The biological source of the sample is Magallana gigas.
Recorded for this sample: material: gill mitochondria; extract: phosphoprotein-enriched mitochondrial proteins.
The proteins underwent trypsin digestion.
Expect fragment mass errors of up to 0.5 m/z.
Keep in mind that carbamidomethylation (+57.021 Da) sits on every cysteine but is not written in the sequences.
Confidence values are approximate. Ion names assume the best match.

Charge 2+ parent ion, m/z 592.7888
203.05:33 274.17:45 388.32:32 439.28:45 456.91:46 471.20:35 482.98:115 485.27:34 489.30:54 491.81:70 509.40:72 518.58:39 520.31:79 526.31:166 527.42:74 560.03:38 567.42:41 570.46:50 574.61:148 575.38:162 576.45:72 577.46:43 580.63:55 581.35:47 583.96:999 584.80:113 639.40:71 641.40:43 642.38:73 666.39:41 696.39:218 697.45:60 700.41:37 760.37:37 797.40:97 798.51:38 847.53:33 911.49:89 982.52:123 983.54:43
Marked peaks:
m/z 203.05: b2+
m/z 274.17: b3+
m/z 388.32: b4+
m/z 439.28: y3+
m/z 471.20: b5-H2O+
m/z 482.98: y9-H2O++
m/z 489.30: b5+
m/z 491.81: y9++
m/z 526.31: y4+
m/z 583.96: parent-H2O++
m/z 639.40: y5+
m/z 641.40: b7-H2O+
m/z 642.38: b7-NH3+
m/z 696.39: y6+
m/z 697.45: y6+ 13C
m/z 797.40: y7+
m/z 798.51: y7+ 13C
m/z 847.53: b9+
m/z 911.49: y8+
m/z 982.52: y9+
m/z 983.54: y9+ 13C
Suggested sequence: MAANTGLSTYR
Probability correct: 0.99
Mods: none | Chemical formula: C49H81N15O17S | Precursor error: -2.1 ppm | Matched intensity: 67% | Backbone bonds with an ion: 8 of 10 | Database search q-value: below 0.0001